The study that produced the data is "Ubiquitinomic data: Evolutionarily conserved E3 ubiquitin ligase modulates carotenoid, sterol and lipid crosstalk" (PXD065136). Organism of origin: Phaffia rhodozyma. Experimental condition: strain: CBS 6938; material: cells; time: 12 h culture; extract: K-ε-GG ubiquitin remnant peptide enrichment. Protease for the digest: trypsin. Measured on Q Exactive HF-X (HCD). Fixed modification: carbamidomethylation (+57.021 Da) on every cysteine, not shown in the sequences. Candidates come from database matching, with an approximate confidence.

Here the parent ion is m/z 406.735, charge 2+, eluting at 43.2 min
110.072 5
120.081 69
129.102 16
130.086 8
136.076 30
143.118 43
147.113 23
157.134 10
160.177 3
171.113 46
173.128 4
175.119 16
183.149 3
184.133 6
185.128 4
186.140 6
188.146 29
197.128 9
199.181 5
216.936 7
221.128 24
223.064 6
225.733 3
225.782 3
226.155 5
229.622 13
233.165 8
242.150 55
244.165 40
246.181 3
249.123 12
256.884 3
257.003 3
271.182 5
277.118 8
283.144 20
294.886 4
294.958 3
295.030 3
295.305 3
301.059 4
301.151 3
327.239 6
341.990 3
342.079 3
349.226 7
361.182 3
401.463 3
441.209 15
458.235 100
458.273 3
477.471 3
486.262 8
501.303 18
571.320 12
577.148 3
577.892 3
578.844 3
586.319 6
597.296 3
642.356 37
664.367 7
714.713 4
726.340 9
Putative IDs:
  GLAIPGER: secure, 98%
Modifications: none
Monoisotopic mass: 811.4552 Da
Explained intensity: 43%
Source protein: Nucleolar GTP-binding protein 1 (A0A0F7SWH5)
Protein positions: 562-569
Organism: Phaffia rhodozyma
Precursor neutral mass: 811.455 Da
Assignments: 143.118: a2, 157.134: internal LA-CO, 171.113: b2, 175.119: y1, 185.128: internal LA, 229.622: y4++, 242.150: b3, 361.182: y3, 441.209: y4-NH3, 458.235: y4, 571.320: y5, 642.356: y6